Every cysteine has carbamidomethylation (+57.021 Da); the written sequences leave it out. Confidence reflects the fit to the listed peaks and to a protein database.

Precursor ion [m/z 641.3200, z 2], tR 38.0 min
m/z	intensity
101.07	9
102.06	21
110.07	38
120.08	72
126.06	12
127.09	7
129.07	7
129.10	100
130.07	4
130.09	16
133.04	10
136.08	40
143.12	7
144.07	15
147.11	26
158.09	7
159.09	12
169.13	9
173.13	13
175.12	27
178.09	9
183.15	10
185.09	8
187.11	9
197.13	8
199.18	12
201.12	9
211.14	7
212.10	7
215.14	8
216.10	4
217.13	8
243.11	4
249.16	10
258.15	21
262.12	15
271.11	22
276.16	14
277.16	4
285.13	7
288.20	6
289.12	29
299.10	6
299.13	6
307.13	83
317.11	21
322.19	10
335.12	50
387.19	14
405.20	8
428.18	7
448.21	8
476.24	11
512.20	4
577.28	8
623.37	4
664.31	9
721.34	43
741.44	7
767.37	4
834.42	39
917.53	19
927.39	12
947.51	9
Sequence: [Acetyl]-EYLLGSTAEEK
Posterior probability: 90%
Modifications: acetylation on the N-terminus | Share of listed intensity explained: 53% | From protein: Eukaryotic translation elongation factor 1 epsilon-1 (EEF1E1, O43324) | Location: 58-68 | Species: Homo sapiens | Observed mass: 1280.625 Da
What each peak is: 102.06 -> Imm-E, 129.10 -> y1-H2O, 130.09 -> y1-NH3, 136.08 -> Imm-Y, 144.07 -> a1, 147.11 -> y1, 249.16 -> int. YL-CO, 258.15 -> y2-H2O, 276.16 -> y2, 277.16 -> int. YL, 307.13 -> a2, 317.11 -> b2-H2O, 335.12 -> b2, 387.19 -> y3-H2O, 405.20 -> y3, 448.21 -> b3, 476.24 -> y4, 577.28 -> y5, 664.31 -> y6, 721.34 -> y7, 834.42 -> y8, 947.51 -> y9

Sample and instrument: The material is from Homo sapiens. Sample details: material: ejaculated spermatozoa. Protease used: trypsin. Fragmentation | HCD.